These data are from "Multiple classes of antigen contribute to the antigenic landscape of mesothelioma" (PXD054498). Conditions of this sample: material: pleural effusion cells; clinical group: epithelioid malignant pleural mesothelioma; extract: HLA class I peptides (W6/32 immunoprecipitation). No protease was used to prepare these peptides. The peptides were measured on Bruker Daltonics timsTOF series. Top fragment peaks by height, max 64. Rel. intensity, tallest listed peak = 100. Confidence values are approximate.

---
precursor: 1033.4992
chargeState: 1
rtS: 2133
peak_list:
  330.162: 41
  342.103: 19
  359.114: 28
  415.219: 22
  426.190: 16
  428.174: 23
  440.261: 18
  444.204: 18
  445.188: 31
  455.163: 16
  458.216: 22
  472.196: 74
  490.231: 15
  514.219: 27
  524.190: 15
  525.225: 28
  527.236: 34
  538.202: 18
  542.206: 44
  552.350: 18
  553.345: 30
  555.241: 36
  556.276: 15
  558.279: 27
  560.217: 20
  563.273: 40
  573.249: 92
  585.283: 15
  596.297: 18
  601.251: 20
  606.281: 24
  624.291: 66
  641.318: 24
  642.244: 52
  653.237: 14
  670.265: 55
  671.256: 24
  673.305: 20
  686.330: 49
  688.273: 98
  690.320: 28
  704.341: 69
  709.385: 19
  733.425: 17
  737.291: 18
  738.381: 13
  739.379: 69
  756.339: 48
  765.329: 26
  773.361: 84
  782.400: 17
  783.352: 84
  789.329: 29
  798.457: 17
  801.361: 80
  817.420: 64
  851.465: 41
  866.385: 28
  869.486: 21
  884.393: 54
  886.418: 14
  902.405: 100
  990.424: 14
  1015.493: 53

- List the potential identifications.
  SELQDDLTL (prob. 99%)

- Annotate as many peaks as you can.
  704.341 (y6) | 817.420 (y7) | 330.162 (b3) | 458.216 (b4) | 573.249 (b5) | 688.273 (b6) | 801.361 (b7) | 902.405 (b8) | 558.279 (y5-H2O) | 686.330 (y6-H2O) | 555.241 (b5-H2O) | 670.265 (b6-H2O) | 671.256 (b6-NH3) | 783.352 (b7-H2O) | 884.393 (b8-H2O) | 773.361 (a7) | 1015.493 (parent-H2O) | 359.114 (int QDD) | 445.188 (int DDLT) | 472.196 (int LQDD)